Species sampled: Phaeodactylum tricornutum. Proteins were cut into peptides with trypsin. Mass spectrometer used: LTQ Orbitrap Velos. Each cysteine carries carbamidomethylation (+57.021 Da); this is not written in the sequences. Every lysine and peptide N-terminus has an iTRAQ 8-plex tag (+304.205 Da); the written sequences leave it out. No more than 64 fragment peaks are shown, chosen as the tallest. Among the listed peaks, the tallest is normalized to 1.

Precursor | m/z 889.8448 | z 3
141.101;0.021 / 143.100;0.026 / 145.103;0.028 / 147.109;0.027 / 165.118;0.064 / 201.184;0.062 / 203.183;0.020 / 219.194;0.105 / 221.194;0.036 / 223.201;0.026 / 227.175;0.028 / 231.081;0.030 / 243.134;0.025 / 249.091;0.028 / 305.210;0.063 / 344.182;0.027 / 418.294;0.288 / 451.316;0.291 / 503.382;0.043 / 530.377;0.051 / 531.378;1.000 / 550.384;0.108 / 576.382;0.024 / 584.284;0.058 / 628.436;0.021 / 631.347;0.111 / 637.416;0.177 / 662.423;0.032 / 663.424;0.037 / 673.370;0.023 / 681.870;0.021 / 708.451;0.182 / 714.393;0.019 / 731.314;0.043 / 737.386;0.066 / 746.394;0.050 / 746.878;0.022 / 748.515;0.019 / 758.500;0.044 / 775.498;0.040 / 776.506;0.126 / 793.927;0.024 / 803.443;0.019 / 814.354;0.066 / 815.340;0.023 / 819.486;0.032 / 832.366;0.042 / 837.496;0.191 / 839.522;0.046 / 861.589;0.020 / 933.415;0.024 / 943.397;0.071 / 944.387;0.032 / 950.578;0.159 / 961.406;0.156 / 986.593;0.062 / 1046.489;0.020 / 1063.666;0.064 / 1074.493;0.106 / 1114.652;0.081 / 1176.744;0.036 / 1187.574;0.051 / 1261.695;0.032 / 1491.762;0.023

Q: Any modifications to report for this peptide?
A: Yes (oxidation on M8).

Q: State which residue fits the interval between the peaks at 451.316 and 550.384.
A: A residue mass of 99.068, that of valine (V), matches the observed gap of 99.068.

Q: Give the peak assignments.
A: 451.316: y1; 550.384: y2; 637.416: y3; 708.451: y4; 837.496: y5; 950.578: y6; 1063.666: y7; 1176.744: y8; 418.294: b1; 531.378: b2; 628.436: b3; 839.522: b5; 986.593: b6; 1114.652: b7; 1261.695: b8; 1491.762: b10; 819.486: y5-H2O; 503.382: a2; 227.175: int. LL; 231.081: int. M(+15.99)T-H2O; 243.134: int. EL; 249.091: int. M(+15.99)T; 344.182: int. TEL; 584.284: int. PPNFQ; 731.314: int. PPNFQM(+15.99); 305.210: cleaved tag

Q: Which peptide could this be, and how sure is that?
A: LLPPNFQM(+15.99)TELLLEASVK
Confidence in the match: 99%
Alternative assignments: none found